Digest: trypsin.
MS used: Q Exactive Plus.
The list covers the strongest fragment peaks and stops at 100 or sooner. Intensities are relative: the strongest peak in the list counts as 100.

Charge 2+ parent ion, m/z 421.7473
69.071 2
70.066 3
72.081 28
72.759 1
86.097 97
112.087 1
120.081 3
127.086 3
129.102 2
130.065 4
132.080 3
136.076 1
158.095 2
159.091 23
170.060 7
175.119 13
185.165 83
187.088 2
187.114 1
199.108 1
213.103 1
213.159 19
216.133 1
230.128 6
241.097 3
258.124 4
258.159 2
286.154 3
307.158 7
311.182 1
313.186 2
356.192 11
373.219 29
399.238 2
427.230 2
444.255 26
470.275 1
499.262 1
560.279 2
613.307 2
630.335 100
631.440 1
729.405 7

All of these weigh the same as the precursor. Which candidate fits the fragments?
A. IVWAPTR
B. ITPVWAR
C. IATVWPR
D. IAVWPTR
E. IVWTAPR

Option A. Tally of matched b and y ions: 8 for A, 2 for B, 2 for C, 4 for D and 6 for E.

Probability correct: 99%
Interpreted peaks: 175.119 is y1, 373.219 is y3, 444.255 is y4, 630.335 is y5, 729.405 is y6, 213.159 is b2, 399.238 is b3, 470.275 is b4, 158.095 is y1-NH3, 258.159 is y2-H2O, 356.192 is y3-NH3, 427.230 is y4-NH3, 613.307 is y5-NH3, 307.158 is y5-NH3++, 185.165 is a2, 199.108 is int(PT), 230.128 is int(WA-CO), 258.124 is int(WA), 286.154 is int(VW), 70.066 is Imm-P, 72.081 is Imm-V, 86.097 is Imm-L/I, 112.087 is Imm-R-NH3, 159.091 is Imm-W